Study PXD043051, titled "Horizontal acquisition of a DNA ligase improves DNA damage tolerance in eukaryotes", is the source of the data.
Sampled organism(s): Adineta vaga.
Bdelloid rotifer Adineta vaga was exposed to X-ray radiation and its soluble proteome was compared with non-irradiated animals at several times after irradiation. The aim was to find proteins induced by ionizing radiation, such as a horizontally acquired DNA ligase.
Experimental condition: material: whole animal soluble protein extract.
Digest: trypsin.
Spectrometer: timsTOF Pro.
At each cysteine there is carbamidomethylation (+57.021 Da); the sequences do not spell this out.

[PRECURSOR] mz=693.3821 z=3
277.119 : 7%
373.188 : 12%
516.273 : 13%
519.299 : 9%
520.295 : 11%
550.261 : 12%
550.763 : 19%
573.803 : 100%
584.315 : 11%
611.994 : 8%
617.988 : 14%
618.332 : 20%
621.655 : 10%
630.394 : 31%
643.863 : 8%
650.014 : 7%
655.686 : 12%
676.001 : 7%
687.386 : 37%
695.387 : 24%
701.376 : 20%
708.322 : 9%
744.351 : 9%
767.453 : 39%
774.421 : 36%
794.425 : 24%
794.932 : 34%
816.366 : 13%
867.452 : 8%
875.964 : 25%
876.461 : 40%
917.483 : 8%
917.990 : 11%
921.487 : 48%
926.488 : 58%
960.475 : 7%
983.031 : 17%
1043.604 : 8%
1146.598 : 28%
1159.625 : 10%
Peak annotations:
630.394: y5
767.453: y6 +H
1043.604: y8 +YL
643.863: y10 2+ +KD
701.376: y11 2+ +D
794.425: y13 2+ +SV
875.964: y14 2+ +Y
926.488: y15 2+ +T
617.988: y15 3+
983.031: y16 2+ +L
655.686: y16 3+
867.452: y14-NH3 2+
917.483: y15-H2O 2+
687.386: prec-H2O 3+
794.932: y13 2+ isotope
876.461: y14 2+ isotope
917.990: y15-H2O 2+ isotope
Likeliest peptide: LLTYSVDKDYLHTLQIR
ID confidence: 0.99
Modified residues: none | Elemental formula: C95H152N24O28 | Measured neutral mass: 2077.124 Da | Residues the ladder does not order: S5-V6, K8-D9, Y10-L11, T13-R17